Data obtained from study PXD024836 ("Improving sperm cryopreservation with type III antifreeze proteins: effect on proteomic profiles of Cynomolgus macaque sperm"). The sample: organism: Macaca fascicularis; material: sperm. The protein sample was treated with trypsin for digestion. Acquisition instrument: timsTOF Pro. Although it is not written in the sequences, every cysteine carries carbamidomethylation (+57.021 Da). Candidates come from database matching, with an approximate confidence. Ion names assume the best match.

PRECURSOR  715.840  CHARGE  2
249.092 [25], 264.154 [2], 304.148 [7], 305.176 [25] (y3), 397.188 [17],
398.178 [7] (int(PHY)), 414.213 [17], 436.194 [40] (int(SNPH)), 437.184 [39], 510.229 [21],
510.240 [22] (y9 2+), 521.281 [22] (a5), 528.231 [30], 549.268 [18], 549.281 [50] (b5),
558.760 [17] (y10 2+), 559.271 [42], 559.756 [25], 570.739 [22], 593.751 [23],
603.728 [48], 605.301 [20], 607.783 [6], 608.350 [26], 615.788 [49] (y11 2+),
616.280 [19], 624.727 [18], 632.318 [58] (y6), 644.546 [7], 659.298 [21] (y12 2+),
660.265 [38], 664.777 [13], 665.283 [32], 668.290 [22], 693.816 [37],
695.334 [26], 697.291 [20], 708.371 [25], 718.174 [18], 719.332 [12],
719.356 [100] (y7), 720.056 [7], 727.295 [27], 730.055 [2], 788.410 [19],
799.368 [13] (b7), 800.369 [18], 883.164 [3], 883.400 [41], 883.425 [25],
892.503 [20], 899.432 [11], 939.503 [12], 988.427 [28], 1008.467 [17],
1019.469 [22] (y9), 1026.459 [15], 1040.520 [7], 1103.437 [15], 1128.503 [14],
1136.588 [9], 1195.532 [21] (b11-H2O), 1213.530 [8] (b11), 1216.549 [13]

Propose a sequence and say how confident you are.
LSNPHYSPETSAK
Match confidence: near certain, 99%

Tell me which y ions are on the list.
y3, y6, y7, y9, y10, y11 and y12.

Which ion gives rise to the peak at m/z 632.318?
What appears at m/z 632.318 is y6, namely the last 6 residues (PETSAK), charge 1+.

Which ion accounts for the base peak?
At m/z 719.356: y7, corresponding to the last 7 residues (SPETSAK), charge 1+.